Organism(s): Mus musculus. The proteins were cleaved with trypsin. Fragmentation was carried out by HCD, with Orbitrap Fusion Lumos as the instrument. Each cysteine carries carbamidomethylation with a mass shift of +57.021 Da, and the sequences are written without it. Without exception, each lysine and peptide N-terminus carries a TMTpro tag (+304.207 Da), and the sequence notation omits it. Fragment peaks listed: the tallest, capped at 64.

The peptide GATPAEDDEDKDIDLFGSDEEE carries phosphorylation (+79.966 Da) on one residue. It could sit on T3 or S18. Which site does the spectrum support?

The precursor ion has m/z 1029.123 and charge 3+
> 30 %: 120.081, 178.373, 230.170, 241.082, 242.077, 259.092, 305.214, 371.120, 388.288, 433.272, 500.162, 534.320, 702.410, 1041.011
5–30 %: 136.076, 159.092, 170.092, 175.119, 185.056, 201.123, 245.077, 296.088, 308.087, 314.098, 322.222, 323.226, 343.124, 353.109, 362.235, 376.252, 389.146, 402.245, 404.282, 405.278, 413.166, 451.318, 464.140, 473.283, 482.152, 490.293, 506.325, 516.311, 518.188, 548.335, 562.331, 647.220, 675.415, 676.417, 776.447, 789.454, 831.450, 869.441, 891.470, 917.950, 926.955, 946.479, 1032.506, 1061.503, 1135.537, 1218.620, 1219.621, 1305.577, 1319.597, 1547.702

The site of modification is S18; the peptide is GATPAEDDEDKDIDLFGS(+79.97)DEEE. The site that agrees with b3 at 534.320, b5 at 702.410 and b14^2 at 1041.011 is S18 and not T3.

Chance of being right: 0.99
Peak annotations: 120.081 imm F | 259.092 y2-H2O | 305.214 intact tag | 362.235 b1 | 405.278 a2 | 413.166 internal PAED | 433.272 b2 | 506.325 a3 | 516.311 b3-H2O | 534.320 b3 | 647.220 y6-H3PO4 | 702.410 b5 | 776.447 internal DKDI | 831.450 b6 | 869.441 b11^2 | 917.950 b12-H2O^2 | 926.955 b12^2 | 946.479 b7 | 1032.506 b14-NH3^2 | 1041.011 b14^2 | 1061.503 b8 | 1305.577 b10